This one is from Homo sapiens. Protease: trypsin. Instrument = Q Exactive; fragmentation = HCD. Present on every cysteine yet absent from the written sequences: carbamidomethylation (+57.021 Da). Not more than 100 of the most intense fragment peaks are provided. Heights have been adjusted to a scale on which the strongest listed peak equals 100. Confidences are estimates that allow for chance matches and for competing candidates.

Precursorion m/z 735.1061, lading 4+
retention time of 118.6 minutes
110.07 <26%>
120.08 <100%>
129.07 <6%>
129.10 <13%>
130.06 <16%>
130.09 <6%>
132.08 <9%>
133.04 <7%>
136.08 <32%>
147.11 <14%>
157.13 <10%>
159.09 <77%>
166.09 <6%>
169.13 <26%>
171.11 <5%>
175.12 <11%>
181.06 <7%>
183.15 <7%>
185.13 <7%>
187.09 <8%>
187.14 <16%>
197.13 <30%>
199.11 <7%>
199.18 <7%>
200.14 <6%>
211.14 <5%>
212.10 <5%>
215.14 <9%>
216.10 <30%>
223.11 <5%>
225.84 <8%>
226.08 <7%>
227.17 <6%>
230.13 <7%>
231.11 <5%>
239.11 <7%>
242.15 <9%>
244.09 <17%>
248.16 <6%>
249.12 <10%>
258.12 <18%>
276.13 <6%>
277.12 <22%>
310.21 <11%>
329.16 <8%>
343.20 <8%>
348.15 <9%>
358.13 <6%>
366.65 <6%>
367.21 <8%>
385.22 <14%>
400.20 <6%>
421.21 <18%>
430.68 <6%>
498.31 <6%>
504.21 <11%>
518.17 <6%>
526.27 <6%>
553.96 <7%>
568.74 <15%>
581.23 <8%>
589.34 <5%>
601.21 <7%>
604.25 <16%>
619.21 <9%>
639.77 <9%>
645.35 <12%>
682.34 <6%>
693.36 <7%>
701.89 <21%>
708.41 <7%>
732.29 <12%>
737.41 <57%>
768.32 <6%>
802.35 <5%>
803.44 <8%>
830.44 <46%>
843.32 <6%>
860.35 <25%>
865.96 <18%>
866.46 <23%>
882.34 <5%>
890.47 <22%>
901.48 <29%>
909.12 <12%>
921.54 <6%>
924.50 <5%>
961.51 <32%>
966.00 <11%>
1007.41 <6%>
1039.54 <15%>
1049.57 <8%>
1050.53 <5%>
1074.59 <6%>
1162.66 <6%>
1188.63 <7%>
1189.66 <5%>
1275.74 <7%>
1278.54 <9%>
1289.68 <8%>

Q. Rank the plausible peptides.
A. NENCTLQFEAAWALTNIASGTFLHTK
P(correct): 0.99

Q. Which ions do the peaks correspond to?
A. immonium H 110.07, immonium F 120.08, y1-H2O 129.10, y1-NH3 130.09, immonium C(cam) 133.04, y1 147.11, AL-CO internal 157.13, immonium W 159.09, AL internal 185.13, TL-CO internal 187.14, TL-H2O internal 197.13, TL internal 215.14, a2 216.10, b2-H2O 226.08, AW-CO internal 230.13, TF-H2O internal 231.11, HT internal 239.11, LQ internal 242.15, b2 244.09, TF internal 249.12, AW internal 258.12, QF internal 276.13, FE internal 277.12, TLQ internal 343.20, FEA internal 348.15, b3 358.13, y3-H2O 367.21, y3 385.22, y4 498.31, b4 518.17, y15(3+) 553.96, b5 619.21, y12(2+) 645.35, y19(3+) 693.36, y13(2+) 701.89, b6 732.29, y14(2+) 737.41, y7 803.44, y15(2+) 830.44, b7-NH3 843.32, b7 860.35, y16(2+) 865.96, y16(2+) M+1 866.46, y8 890.47, y17(2+) 901.48, y9 961.51, y18(2+) 966.00, b8 1007.41, y19(2+) 1039.54, y10 1074.59, y11 1188.63, b11 1278.54, y12 1289.68

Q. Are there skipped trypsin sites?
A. Zero.

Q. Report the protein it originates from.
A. Importin subunit alpha-6 (KPNA5, O15131), residues 139 to 164.

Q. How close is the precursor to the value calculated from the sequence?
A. Theoretical m/z = 735.1104, thus error = -5.9 ppm.